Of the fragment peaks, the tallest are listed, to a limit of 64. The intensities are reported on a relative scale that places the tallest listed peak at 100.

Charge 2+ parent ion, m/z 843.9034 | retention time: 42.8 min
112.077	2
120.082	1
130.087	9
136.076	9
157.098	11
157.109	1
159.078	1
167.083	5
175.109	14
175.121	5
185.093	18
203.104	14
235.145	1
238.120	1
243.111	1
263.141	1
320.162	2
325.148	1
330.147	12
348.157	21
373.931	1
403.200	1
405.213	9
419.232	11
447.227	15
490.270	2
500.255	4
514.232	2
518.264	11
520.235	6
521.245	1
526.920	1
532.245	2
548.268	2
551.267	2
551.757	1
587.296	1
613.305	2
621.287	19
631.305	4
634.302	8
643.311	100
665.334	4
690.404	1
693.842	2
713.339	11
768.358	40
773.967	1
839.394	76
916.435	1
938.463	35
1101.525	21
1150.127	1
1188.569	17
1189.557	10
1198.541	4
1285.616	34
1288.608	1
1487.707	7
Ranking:
  (+43.01)-RTTPSYVAFTDTER, 90%
PTMs: carbamylation on the N-terminus; Precursor error: -5.1 ppm; Explained intensity: 88%; Residues whose order the peaks leave open: T12-E13
Labelled peaks: y11²⁺ 643.311, y7 839.394, y6 768.358, y8 938.463, y11 1285.616, y9 1101.525, int(PSY) 348.157, y5 621.287, int(PS) 185.093, y10 1188.569, int(PSYV) 447.227, int(TT-CO) 175.109, int(TT) 203.104, int(PSY-H2O) 330.147, int(PSYVA) 518.264, int(PS-CO) 157.098, int(VAFT) 419.232, Y immonium 136.076, y3 405.213, y11-H2O²⁺ 634.302, y13 1487.707, y4 520.235, y1 175.121, int(PS-H2O) 167.083, int(PSYVAF) 665.334, y9²⁺ 551.267, y12²⁺ 693.842, int(AFT) 320.162, F immonium 120.082, y1-H2O 157.109, int(YV) 263.141, int(YV-CO) 235.145

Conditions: Taxonomy: Homo sapiens. Fragmentation by HCD.